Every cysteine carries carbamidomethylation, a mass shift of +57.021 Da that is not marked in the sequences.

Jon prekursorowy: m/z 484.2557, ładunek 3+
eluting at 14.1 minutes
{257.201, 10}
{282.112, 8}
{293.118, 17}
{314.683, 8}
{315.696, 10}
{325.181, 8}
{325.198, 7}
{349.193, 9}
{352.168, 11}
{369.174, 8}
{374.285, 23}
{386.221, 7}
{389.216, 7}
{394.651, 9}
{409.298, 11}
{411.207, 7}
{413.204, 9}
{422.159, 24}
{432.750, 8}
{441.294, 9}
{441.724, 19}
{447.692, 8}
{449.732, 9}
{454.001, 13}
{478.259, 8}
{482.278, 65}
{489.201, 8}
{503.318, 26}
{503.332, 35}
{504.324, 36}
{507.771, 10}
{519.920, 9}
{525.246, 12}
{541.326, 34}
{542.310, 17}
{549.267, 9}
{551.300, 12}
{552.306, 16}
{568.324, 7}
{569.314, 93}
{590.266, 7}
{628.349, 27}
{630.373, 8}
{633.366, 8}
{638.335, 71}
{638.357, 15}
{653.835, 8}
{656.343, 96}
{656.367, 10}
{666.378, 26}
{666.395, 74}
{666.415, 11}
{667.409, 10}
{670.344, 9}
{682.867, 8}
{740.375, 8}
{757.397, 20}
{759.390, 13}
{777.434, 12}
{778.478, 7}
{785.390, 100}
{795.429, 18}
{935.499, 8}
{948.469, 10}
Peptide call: IRPDSSEYEVKK
Certainty: fairly high, 90%
Chemical formula: C63H103N17O22 | Neutral mass: 1449.745 Da | Order taken from the database: I1-D4, V10-K12
Explained peaks: 257.201 is y2-H2O; 293.118 is internal EY; 325.181 is y5-NH3²⁺; 374.285 is y3; 389.216 is y6-H2O²⁺; 422.159 is internal EYE; 441.724 is y7²⁺; 478.259 is prec-H2O³⁺; 482.278 is b4; 503.318 is y4; 551.300 is b5-H2O; 569.314 is b5; 628.349 is a6; 638.335 is b6-H2O; 656.343 is b6; 666.378 is y5; 777.434 is y6-H2O; 785.390 is b7; 795.429 is y6

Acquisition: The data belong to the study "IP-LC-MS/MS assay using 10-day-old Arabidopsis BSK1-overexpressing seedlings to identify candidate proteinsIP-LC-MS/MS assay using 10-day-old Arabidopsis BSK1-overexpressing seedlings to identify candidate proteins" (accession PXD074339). Origin (species): Arabidopsis thaliana. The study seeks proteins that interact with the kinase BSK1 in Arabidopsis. Experimental condition: material: seedlings; time: 10 days; extract: anti-GFP immunoprecipitation. The peptides result from digestion with trypsin. The instrument was timsTOF Pro, and the fragmentation method was CID.